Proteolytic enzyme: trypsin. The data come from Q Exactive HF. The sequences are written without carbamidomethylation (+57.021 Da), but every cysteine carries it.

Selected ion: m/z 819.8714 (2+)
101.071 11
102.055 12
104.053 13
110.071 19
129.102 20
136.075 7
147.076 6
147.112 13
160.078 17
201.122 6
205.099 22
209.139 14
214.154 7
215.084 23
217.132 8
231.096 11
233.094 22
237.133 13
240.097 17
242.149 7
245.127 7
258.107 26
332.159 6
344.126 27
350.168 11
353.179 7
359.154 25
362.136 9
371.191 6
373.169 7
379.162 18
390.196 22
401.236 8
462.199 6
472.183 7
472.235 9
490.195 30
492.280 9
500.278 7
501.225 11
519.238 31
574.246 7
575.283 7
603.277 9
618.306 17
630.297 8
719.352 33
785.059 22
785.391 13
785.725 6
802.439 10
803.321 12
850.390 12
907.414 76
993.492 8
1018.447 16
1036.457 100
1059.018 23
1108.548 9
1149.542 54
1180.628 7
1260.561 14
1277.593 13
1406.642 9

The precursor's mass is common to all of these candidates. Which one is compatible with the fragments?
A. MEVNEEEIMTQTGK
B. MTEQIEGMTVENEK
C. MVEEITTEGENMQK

B (MTEQIEGMTVENEK). The number of matched b and y ions is 1 for A, 15 for B and 2 for C.

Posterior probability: 99%
Labelled peaks: y9+ = 1036.457; y8+ = 907.414; y10+ = 1149.542; y6+ = 719.352; y4+ = 519.238; b4+ = 490.195; b3-H2O+ = 344.126; int. EQ = 258.107; int. TEQ = 359.154; b2-H2O+ = 215.084; y3+ = 390.196; b2+ = 233.094; a2+ = 205.099; y1-H2O+ = 129.102; int. EQ-H2O = 240.097; y5+ = 618.306; y9-H2O+ = 1018.447; y11-NH3+ = 1260.561; immonium M = 104.053; y11+ = 1277.593; y1+ = 147.112; y7+ = 850.390; immonium E = 102.055; y4-H2O+ = 501.225; immonium Q = 101.071; int. TE = 231.096; int. TEQI = 472.235; b3+ = 362.136; y12+ = 1406.642; b5+ = 603.277; y11-H2O++ = 630.297; int. EQI-H2O = 353.179; int. QI-CO = 214.154; y3-NH3+ = 373.169; a5+ = 575.283; int. QI = 242.149; b4-H2O+ = 472.183; a4+ = 462.199; int. TV = 201.122; int. EQI = 371.191; int. MTV = 332.159